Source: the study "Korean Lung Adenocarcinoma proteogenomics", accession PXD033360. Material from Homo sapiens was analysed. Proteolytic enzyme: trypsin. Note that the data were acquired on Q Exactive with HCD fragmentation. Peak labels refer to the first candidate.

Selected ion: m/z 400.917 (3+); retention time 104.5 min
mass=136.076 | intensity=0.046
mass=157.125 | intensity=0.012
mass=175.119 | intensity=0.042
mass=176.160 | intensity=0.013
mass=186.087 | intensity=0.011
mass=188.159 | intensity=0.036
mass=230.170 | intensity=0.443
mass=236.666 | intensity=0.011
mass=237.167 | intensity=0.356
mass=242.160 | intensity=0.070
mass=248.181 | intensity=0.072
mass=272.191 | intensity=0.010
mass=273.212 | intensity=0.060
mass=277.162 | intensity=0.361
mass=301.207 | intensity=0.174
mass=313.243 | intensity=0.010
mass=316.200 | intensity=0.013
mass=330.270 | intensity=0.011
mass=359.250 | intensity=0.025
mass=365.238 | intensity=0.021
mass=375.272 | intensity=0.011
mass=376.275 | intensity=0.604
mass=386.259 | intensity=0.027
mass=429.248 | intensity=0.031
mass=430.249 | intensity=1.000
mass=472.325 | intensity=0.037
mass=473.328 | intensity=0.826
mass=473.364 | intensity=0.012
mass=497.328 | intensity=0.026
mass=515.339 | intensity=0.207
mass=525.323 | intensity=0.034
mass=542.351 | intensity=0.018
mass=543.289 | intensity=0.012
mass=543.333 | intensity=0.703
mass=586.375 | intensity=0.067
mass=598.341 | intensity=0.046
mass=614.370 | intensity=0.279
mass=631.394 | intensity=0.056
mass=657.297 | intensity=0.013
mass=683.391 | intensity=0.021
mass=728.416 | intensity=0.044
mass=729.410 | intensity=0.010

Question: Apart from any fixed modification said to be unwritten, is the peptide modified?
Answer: Yes, as follows: a TMT 6/10/11-plex tag on the N-terminus and a TMT 6/10/11-plex tag on K7.

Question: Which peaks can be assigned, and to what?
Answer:
int AN: 186.087
intact tag: 230.170
y2++: 237.167
a1: 273.212
b1: 301.207
y1-NH3: 359.250
y1: 376.275
b2: 430.249
y2: 473.328
a3: 515.339
b3-H2O: 525.323
b3: 543.333
a4: 586.375
b4: 614.370
b5: 728.416

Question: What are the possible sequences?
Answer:
  [TMT6plex]-AELANPK[TMT6plex]: 95%

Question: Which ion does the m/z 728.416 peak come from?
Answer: m/z 728.416: b5, the first 5 residues (AELAN), charge 1+.